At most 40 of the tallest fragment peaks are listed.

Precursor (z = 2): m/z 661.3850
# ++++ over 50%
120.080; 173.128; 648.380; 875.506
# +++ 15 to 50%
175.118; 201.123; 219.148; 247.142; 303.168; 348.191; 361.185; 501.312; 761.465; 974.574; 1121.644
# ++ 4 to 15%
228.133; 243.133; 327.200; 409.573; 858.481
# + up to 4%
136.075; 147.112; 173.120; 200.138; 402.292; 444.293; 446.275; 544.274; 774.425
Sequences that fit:
1. SIFVNIFGGIVR	99%
Precursor error: +0.0 ppm
Share of listed intensity explained: 93%
Observed mass: 1320.755 Da
Stretches of unproven order: S1-I2, G9-V11
Peaks accounted for: 120.080 -> immonium F | 173.128 -> a2 | 175.118 -> y1 | 200.138 -> int NI-CO | 201.123 -> b2 | 219.148 -> int FV-CO | 228.133 -> int NI | 247.142 -> int FV | 327.200 -> int VNI | 348.191 -> b3 | 361.185 -> int FVN | 444.293 -> y4 | 501.312 -> y5 | 544.274 -> b5-NH3 | 648.380 -> y6 | 761.465 -> y7 | 858.481 -> y8-NH3 | 875.506 -> y8 | 974.574 -> y9 | 1121.644 -> y10

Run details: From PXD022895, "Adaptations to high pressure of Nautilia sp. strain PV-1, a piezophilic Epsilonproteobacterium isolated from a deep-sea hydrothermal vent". The sample comes from Nautilia sp. PV-1. The study examines how hydrostatic pressure affects protein expression in a piezophilic, thermophilic, chemolithoautotrophic deep-sea vent bacterium. Cells were grown in a high-pressure continuous culture at high pressure (20 MPa) and low pressure, and in low-pressure batch culture, and compared by label-free spectral-counting proteomics with two biological and two technical replicates. Sample conditions: strain: PV-1; material: cells; genome: NZ_CP026530. The proteins were cleaved with trypsin. The instrument used was Q Exactive HF.